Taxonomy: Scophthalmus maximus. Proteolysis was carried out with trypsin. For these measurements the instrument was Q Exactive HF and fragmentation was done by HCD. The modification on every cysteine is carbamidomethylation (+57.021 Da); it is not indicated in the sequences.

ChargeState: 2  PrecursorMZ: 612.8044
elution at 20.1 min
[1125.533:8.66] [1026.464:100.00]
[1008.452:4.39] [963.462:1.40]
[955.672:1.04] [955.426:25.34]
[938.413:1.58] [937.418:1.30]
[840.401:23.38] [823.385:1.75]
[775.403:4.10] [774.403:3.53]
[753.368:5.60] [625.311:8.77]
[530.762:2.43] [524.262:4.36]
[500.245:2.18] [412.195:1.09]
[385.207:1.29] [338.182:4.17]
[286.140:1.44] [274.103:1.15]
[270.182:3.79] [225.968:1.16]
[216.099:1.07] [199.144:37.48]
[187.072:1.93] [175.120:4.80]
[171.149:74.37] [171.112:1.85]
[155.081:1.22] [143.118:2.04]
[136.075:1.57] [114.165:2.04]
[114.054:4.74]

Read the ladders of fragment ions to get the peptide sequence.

The precursor is at m/z 612.8044, its charge is 2+, and its neutral mass is 1223.594 Da.

Start at 19.018 (water plus a proton) and follow the y series from the C-terminus:
y1 175.120: +156.102 = R
y2 338.182: +163.062 = Y
y3 524.262: +186.080 = W
y4 625.311: +101.049 = T
y5 753.368: +128.057 = Q
y6 840.401: +87.033 = S
y7 955.426: +115.025 = D
y8 1026.464: +71.038 = A
y9 1125.533: +99.069 = V
The last y ion falls 99.07 short of MH+, which corresponds to V

b ions in order from the N-terminus, measured from a proton (1.007):
b2 199.144: +198.137 = possibly V + V
b3 270.182: +71.038 = A
b4 385.207: +115.025 = D

The peptide VVADSQTWYR is the match, with a theoretical mass of 1223.593 Da.

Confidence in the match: very high
Matched peaks: [(1026.464, "y8"), (171.149, "a2"), (199.144, "b2"), (955.426, "y7"), (840.401, "y6"), (625.311, "y4"), (1125.533, "y9"), (753.368, "y5"), (175.120, "y1"), (1008.452, "y8-H2O"), (524.262, "y3"), (338.182, "y2"), (270.182, "b3"), (143.118, "internal VA-CO"), (187.072, "internal AD"), (171.112, "internal VA"), (136.075, "imm Y"), (286.140, "internal VAD"), (937.418, "y7-H2O"), (385.207, "b4"), (274.103, "internal ADS"), (412.195, "y6-NH3^2"), (216.099, "internal SQ")]